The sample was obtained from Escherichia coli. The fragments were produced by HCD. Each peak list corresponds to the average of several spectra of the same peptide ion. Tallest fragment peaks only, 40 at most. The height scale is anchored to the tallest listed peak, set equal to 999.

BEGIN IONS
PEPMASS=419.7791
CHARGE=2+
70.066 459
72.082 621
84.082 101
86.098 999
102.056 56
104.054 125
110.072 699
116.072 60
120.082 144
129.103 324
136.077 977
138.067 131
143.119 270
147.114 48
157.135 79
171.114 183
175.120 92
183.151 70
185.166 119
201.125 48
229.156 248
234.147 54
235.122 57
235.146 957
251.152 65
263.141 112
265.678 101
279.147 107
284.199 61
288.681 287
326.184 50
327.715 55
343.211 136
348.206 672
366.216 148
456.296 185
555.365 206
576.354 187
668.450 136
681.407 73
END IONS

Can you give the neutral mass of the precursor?
With 1.00728 as the proton mass, (m/z − 1.00728) × 2 = 837.544 Da.

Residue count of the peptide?
Residue count: 8.

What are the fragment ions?
86.098 → imm L/I
72.082 → imm V
70.066 → imm P
143.119 → a(2)
555.365 → y(5)
456.296 → y(4)
171.114 → b(2)
343.211 → y(3)
668.450 → y(6)
175.120 → y(1)
284.199 → b(3)
326.184 → y(3)-NH3

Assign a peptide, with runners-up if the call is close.
AVIVIPAR
Est. probability: 0.99

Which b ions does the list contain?
b2 and b3.

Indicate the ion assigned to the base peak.
That's imm L/I at m/z 86.098, in other words the immonium ion of leucine or isoleucine.

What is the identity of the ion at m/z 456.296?
m/z 456.296 is labelled y(4), which refers to the last 4 residues (IPAR), charge 1+.

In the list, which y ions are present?
y1, y3, y4, y5 and y6.